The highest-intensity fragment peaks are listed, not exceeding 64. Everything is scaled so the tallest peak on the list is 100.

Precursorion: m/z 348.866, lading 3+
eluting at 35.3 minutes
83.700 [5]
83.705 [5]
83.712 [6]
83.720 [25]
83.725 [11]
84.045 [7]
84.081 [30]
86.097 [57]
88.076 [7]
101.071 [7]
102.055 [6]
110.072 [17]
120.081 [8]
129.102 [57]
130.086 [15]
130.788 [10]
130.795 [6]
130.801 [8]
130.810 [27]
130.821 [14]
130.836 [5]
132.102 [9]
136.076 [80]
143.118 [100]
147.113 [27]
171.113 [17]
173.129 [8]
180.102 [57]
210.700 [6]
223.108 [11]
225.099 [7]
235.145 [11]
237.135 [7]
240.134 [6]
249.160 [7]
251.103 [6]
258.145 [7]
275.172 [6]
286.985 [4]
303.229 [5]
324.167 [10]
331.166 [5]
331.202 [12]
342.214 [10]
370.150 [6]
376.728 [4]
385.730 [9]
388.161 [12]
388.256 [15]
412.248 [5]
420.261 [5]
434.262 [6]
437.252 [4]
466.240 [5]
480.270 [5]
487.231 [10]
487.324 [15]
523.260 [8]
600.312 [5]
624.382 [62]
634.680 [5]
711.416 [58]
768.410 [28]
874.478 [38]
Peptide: AVYSHVIQK, secure
Modifications: none; Formula: C48H77N13O13; Calculated monoisotopic mass: 1043.5764 Da; Backbone bonds with an ion: 7 of 8; Organism: Homo sapiens; Order taken from the database: A1-V2
Fragment ions:
143.118: a2
136.076: imm Y
624.382: y5
711.416: y6
129.102: y1-H2O
86.097: imm L/I
874.478: y7
84.081: imm K-NH3
147.113: y1
171.113: b2
110.072: imm H
388.256: y3
487.324: y4
130.086: y1-NH3
388.161: int. YSH
223.108: int. YS-CO
487.231: int. VYSH
324.167: int. SHV
258.145: y2-NH3
237.135: int. HV
101.071: imm Q
225.099: int. SH
84.045: imm Q-NH3
275.172: y2
370.150: int. YSH-H2O
251.103: int. YS
437.252: int. SHVI

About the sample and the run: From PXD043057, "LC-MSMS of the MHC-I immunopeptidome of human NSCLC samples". Sample species: Homo sapiens. Sample conditions: material: lung tumor tissue; clinical group: non-small cell lung carcinoma; extract: MHC class I immunoprecipitation (W6/32), eluted peptides. The samples were not digested with a protease. Spectrometer: orbitrap.